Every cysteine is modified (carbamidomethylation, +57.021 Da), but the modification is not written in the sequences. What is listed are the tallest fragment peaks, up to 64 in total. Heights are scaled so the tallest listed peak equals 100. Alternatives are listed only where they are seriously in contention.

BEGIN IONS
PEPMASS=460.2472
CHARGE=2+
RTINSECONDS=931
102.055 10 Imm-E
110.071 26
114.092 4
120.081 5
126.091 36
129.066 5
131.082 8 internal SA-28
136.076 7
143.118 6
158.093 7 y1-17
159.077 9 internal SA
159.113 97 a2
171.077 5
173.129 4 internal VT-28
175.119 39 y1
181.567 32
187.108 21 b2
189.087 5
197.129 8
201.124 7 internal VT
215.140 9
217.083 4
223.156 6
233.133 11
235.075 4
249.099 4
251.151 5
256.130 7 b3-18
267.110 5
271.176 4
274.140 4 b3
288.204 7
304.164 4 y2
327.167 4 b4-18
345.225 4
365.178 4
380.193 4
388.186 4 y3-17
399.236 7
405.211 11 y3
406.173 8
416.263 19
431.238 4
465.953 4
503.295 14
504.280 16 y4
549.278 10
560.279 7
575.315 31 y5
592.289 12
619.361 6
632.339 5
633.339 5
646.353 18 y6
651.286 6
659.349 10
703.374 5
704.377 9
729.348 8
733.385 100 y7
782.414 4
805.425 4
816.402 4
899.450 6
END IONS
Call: SVSAAVTER, probability 0.99
Molecular formula: C37H66N12O15
Theoretical neutral mass: 918.4771 Da
Intensity explained: 52%
From protein: D-2-hydroxyglutarate--pyruvate transhydrogenase DLD3 (DLD3, P39976)
Position in protein: 383-391
Specificity: one end was not made by the enzyme

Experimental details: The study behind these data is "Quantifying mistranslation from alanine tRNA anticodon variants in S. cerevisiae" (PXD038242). The biological material was derived from Saccharomyces cerevisiae. Recorded for this sample: material: cells; medium: medium lacking leucine and uracil. The protease here was trypsin. For these measurements the instrument was Orbitrap Eclipse and fragmentation was done by HCD.